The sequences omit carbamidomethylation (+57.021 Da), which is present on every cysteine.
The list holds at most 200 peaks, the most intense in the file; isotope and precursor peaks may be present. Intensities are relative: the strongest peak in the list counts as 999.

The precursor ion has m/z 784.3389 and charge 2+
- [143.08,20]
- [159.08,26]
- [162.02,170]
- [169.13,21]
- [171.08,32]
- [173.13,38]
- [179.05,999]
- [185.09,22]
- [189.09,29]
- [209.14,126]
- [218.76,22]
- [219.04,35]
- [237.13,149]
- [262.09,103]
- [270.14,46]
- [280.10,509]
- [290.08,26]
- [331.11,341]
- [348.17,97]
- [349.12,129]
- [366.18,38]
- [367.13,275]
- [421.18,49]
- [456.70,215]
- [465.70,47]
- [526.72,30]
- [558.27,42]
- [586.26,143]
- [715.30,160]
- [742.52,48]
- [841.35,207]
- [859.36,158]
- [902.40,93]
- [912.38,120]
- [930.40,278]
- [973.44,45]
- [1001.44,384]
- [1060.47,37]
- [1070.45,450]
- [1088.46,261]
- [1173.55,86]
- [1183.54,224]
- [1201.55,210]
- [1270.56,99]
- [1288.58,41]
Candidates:
#1 HVEGYEGSAASISTC, probability 99%
Mods: only the fixed ones | Error: +0.8 ppm | Cleavages seen: 11 of 14 | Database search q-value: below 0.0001 | Order not fixed by the main ion series: H1-V2, G4-Y5, G7-S8
Assigned peaks:
- 143.08: internal AA
- 159.08: internal SA
- 171.08: internal ST-H2O
- 179.05: y1
- 189.09: internal ST
- 209.14: a2
- 237.13: b2
- 262.09: y2-H2O
- 280.10: y2
- 348.17: b3-H2O
- 349.12: y3-H2O
- 366.18: b3
- 367.13: y3
- 421.18: b8-H2O++
- 456.70: b9-H2O++
- 465.70: b9++
- 558.27: a5
- 586.26: b5
- 715.30: b6
- 841.35: b8-H2O
- 859.36: b8
- 902.40: a9
- 912.38: b9-H2O
- 930.40: b9
- 973.44: a10
- 1001.44: b10
- 1060.47: a11
- 1070.45: b11-H2O
- 1088.46: b11
- 1173.55: a12
- 1183.54: b12-H2O
- 1201.55: b12
- 1270.56: b13-H2O
- 1288.58: b13

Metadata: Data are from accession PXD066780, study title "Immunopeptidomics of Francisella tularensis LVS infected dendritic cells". The peptides were measured without protease digestion. The peptides were measured on Q Exactive.